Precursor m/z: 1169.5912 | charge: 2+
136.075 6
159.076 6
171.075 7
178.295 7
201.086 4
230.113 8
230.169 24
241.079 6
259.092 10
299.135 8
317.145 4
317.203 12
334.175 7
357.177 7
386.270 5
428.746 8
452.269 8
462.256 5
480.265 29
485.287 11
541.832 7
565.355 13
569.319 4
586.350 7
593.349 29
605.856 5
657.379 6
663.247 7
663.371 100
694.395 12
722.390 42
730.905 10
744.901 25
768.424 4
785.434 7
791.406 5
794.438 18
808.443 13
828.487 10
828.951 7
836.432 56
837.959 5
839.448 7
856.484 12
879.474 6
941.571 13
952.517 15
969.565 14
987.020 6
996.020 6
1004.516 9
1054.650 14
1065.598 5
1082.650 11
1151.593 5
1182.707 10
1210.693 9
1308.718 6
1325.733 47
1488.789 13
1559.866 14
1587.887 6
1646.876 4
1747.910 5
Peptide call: [TMT6plex]-RAEAQALLQDYVSTQSAEE
Confidence: very strong
PTMs: a TMT 6/10/11-plex tag on the N-terminus | Precursor mass error: +1.2 ppm | Bond coverage: 14 of 18 | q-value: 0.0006 | Observed mass: 2337.168 Da
Matched peaks: 136.075 -> Y immonium, 159.076 -> int. SA, 201.086 -> int. AE, 230.113 -> int. TQ, 230.169 -> whole tag, 259.092 -> y2-H2O, 299.135 -> int. STQ-H2O, 317.145 -> int. STQ, 357.177 -> int. LQD, 386.270 -> b1, 569.319 -> b3-NH3, 586.350 -> b3, 605.856 -> b9++, 657.379 -> b4, 663.371 -> b10++, 744.901 -> b11++, 768.424 -> b5-NH3, 785.434 -> b5, 794.438 -> b12++, 828.487 -> a6, 828.951 -> b13-H2O++, 837.959 -> b13++, 839.448 -> b6-NH3, 856.484 -> b6, 879.474 -> b14-H2O++, 941.571 -> a7, 952.517 -> b15++, 969.565 -> b7, 987.020 -> b16-H2O++, 996.020 -> b16++, 1054.650 -> a8, 1082.650 -> b8, 1182.707 -> a9, 1210.693 -> b9, 1308.718 -> b10-NH3, 1325.733 -> b10, 1488.789 -> b11, 1559.866 -> a12, 1587.887 -> b12

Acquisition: The study's record names Homo sapiens and Mus musculus. Conditions of this sample: method: TMT isobaric labelling, high pH reversed-phase fractionation, nanoLC-MS/MS DDA; fraction: fraction 10. Digestion protease: trypsin. Fragmentation = HCD.